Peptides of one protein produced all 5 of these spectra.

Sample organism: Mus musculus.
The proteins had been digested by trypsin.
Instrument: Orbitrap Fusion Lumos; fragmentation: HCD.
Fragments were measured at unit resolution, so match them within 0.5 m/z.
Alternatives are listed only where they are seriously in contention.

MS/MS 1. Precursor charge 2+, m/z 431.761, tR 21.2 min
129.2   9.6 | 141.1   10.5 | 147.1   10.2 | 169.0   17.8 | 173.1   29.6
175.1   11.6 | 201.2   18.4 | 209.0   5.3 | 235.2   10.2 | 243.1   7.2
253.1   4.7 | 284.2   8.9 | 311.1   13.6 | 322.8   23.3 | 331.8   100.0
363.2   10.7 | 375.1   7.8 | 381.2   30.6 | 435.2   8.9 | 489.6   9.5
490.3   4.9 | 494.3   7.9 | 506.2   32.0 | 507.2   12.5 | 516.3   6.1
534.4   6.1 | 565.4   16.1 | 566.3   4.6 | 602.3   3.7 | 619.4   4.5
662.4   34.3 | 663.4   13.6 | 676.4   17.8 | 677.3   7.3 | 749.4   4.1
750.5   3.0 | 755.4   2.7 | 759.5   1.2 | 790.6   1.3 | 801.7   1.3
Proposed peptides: {"LSPALPHK": "very strong, 99%"}
Marked peaks:
mz,ion
129.2,y1-H2O
147.1,y1
173.1,a2
201.2,b2
284.2,y2
331.8,y6(2+)
363.2,y3-H2O
375.1,y7(2+)
381.2,y3
494.3,y4
565.4,y5
566.3,y5+i
662.4,y6
663.4,y6+i
749.4,y7

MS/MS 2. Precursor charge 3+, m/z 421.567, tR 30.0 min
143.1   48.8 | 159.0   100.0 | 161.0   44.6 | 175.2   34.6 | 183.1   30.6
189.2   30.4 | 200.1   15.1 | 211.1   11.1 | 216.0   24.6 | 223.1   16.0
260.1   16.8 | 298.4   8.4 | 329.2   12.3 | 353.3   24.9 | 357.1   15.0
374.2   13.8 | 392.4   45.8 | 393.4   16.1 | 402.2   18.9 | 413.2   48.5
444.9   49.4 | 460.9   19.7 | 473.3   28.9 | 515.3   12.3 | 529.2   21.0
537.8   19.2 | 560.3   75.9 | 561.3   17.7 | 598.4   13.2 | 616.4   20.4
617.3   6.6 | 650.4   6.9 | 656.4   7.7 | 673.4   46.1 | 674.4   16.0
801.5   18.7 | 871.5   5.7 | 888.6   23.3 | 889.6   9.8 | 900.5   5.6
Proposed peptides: {"STWSQLSAVKR": "very strong, 99%"}
Marked peaks:
mz,ion
159.0,immonium W
161.0,a2
175.2,y1
189.2,b2
357.1,b3-H2O
402.2,y3
444.9,y8(2+)
473.3,y4
537.8,y9(2+)
560.3,y5
561.3,y5+i
656.4,y6-NH3
673.4,y6
674.4,y6+i
801.5,y7
871.5,y8-NH3
888.6,y8
889.6,y8+i

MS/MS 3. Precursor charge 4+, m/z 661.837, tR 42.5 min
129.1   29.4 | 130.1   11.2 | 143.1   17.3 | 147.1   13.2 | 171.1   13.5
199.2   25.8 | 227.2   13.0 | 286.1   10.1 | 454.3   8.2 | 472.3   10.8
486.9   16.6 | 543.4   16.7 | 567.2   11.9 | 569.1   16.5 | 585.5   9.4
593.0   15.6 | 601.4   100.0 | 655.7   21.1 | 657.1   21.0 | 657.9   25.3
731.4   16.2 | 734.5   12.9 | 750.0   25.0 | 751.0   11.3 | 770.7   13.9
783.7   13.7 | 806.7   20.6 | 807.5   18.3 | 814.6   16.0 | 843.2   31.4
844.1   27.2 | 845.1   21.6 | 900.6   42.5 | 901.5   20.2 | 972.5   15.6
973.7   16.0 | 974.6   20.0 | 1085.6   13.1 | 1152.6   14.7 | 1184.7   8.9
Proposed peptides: {"ILKGQGTFDGEENAVLYQNYKEK": "very strong, 99%"}
Marked peaks:
mz,ion
129.1,y1-H2O
147.1,y1
199.2,a2
227.2,b2
486.9,y7(2+)
543.4,y8(2+) or y13(3+)
567.2,y4
593.0,y9(2+)
750.0,y12(2+)
814.6,y13(2+)
843.2,y14(2+)
900.6,y15(2+)
972.5,y7
1085.6,y8
1184.7,y9

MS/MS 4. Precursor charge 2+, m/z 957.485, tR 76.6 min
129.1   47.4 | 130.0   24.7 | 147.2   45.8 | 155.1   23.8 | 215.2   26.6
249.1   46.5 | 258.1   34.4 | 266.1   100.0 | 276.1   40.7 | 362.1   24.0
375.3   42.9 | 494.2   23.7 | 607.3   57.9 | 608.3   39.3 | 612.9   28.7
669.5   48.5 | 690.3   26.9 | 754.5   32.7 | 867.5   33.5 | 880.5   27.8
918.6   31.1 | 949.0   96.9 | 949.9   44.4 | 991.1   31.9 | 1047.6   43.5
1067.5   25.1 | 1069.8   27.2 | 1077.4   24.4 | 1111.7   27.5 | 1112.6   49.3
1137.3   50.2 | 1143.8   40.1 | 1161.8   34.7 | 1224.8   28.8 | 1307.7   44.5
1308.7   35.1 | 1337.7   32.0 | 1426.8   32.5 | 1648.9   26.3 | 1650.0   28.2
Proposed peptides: {"HQNNIFIEDISDIVEK": "very strong, 99%"}
Marked peaks:
mz,ion
129.1,y1-H2O
147.2,y1
249.1,b2-NH3
266.1,b2
276.1,y2
362.1,b3-H2O
375.3,y3
494.2,b4
607.3,b5
612.9,b10(2+)
690.3,y6
754.5,b6
867.5,b7
918.6,y8
949.0,parent-H2O(2+)
1047.6,y9
1111.7,b9
1224.8,b10
1307.7,y11
1308.7,y11+i
1426.8,b12
1648.9,y14
1650.0,y14+i

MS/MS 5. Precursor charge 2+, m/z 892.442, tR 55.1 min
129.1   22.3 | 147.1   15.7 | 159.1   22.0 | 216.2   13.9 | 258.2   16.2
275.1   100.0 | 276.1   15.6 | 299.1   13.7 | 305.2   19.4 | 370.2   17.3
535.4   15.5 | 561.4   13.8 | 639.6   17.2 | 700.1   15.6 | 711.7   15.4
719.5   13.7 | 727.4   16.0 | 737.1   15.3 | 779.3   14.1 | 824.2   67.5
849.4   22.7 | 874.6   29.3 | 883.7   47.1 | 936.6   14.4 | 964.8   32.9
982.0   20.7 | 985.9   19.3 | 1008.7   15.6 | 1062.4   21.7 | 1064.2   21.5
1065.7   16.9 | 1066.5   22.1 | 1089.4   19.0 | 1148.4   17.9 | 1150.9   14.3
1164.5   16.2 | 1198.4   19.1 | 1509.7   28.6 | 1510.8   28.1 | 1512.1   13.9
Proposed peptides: {"HHLFSNITDVWEASK": "very strong, 99%"}
Marked peaks:
mz,ion
129.1,y1-H2O
147.1,y1
159.1,immonium W
216.2,y2-H2O
275.1,b2
305.2,y3
370.2,b3-H2O
535.4,b4
719.5,y6
824.2,y14(2+)
849.4,b7
883.7,parent-H2O(2+)
1164.5,b10
1509.7,y13
1510.8,y13+i

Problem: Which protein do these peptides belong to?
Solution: Rho guanine nucleotide exchange factor 26 (Arhgef26, D3YYY8).

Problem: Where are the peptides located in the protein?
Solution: LSPALPHK (201-208), ILKGQGTFDGEENAVLYQNYKEK (362-384), STWSQLSAVKR (414-424), HHLFSNITDVWEASK (479-493), HQNNIFIEDISDIVEK (503-518).

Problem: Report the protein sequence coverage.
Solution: 8% coverage, from 73 of 869 residues.